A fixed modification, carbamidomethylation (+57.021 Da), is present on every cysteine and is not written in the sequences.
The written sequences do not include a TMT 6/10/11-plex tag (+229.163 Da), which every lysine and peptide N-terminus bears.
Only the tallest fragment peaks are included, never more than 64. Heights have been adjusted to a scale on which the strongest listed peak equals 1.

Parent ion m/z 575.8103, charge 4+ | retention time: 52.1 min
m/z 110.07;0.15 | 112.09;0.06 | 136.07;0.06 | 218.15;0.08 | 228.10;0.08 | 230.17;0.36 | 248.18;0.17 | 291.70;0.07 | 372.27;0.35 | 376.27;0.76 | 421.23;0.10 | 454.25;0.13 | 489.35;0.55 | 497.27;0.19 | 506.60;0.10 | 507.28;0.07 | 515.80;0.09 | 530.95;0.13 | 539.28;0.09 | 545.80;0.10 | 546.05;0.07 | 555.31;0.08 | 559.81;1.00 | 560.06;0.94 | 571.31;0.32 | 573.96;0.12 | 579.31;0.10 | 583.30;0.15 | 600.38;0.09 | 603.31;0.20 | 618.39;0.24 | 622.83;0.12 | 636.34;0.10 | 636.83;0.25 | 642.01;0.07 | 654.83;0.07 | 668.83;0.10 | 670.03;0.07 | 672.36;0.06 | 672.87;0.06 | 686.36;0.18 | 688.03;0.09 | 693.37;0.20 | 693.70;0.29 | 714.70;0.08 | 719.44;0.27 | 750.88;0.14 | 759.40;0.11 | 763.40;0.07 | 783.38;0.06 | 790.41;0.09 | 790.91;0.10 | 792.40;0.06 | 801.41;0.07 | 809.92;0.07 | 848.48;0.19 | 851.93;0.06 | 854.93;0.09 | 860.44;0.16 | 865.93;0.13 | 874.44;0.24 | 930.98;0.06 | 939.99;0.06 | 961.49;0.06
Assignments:
376.27	y1 +K
489.35	y2 +L
618.39	y3 +E
719.44	y4 +T
848.48	y5 +E
763.40	y10^2
642.01	y13^3 +IRE
600.38	y3-H2O
672.87	y9-H2O^2
539.28	b6-NH3^2
603.31	b7-NH3^2
668.83	b8-NH3^2
559.81	precursor-CH4SO^4
571.31	precursor-H2O^4
112.09	imm(R-NH3)
136.07	imm(Y)
230.17	intact tag
560.06	precursor-CH4SO^4 iso1
Putative peptide: M[Oxidation]IREYRQMVETELK 75%; else MIREYRQM[Oxidation]VETELK 25%
Localization is not certain.
Taxon: Mus musculus
Precursor neutral mass: 2299.212 Da

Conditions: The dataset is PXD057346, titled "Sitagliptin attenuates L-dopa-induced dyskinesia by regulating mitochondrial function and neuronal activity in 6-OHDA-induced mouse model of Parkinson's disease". Organism(s): Mus musculus. Sample conditions: run type: fraction series; material: striatum; mixed conditions: vehicle + L-dopa and sitagliptin + L-dopa; fraction: fraction 07. Digestion protease: trypsin. The peptide ions were fragmented by HCD; the mass spectrometer was Orbitrap Exploris 240.